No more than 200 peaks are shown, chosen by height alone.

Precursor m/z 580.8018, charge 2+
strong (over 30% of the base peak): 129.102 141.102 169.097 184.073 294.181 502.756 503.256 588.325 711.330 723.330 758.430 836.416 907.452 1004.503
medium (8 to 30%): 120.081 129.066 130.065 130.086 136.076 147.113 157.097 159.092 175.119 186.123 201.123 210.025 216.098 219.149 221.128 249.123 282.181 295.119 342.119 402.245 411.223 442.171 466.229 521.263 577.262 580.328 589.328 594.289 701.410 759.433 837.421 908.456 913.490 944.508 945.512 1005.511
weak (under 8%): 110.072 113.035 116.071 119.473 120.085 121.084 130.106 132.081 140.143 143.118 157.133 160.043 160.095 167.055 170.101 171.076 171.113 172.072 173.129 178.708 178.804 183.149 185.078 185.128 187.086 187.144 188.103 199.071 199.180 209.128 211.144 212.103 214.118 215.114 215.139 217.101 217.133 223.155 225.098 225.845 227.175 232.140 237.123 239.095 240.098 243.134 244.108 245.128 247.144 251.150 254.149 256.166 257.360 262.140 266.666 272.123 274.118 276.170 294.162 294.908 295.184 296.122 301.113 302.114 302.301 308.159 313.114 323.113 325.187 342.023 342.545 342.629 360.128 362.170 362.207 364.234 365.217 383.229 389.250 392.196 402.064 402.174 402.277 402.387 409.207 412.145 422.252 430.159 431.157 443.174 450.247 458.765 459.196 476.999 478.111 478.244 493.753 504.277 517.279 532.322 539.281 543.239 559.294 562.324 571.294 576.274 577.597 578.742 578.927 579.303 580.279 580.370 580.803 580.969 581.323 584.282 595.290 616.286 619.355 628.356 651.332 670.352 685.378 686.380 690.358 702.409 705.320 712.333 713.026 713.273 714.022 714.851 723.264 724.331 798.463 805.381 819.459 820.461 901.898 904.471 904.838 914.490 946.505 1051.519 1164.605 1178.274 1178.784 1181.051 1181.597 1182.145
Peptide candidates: {"(+43.01)-IPALEQGDFK": 0.85}
PTMs: carbamylation on the N-terminus
Precursor mass error: +1.5 ppm
Intensity explained: 40%
Bonds covered: 9 of 9
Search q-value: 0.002
Protein match: Translation elongation factor EF-1 gamma (A0A0F7SRQ0)
Residues: 54-63
Species: Phaffia rhodozyma
Ion assignments:
* 147.113 = y1+
* 294.181 = y2+
* 409.207 = y3+
* 466.229 = y4+
* 594.289 = y5+
* 723.330 = y6+
* 362.170 = y6++
* 836.416 = y7+
* 907.452 = y8+
* 1004.503 = y9+
* 502.756 = y9++
* 157.097 = b1+
* 254.149 = b2+
* 325.187 = b3+
* 130.086 = y1-NH3+
* 276.170 = y2-H2O+
* 576.274 = y5-H2O+
* 577.262 = y5-NH3+
* 705.320 = y6-H2O+
* 493.753 = y9-H2O++
* 129.102 = a1+
* 580.803 = precursor++
* 282.181 = int(PAL)
* 301.113 = int(QGD)
* 411.223 = int(PALE)
* 430.159 = int(EQGD)
* 539.281 = int(PALEQ)
* 120.081 = imm. F
* 121.084 = imm. F isotope
* 130.106 = a1+ isotope
* 295.184 = y2+ isotope
* 503.256 = y9++ isotope
* 595.290 = y5+ isotope
* 724.331 = y6+ isotope
* 837.421 = y7+ isotope
* 908.456 = y8+ isotope
* 1005.511 = y9+ isotope

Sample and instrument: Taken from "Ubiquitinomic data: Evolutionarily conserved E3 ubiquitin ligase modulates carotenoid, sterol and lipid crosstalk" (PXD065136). Biological source: Phaffia rhodozyma. The study asks how the E3 ubiquitin ligase PTR1 regulates carotenoid, sterol and lipid metabolism in the astaxanthin-producing yeast Xanthophyllomyces dendrorhous. Ubiquitinated peptides from wild-type strain CBS 6938 cells were compared with those from a PTR1-disrupted mutant. Sample conditions: strain: CBS 6938; genotype: wild type; material: cells; time: 12 h culture; extract: K-ε-GG ubiquitin remnant peptide enrichment. Proteolysis was carried out with trypsin. Mass spectrometer Q Exactive HF-X, fragmentation HCD.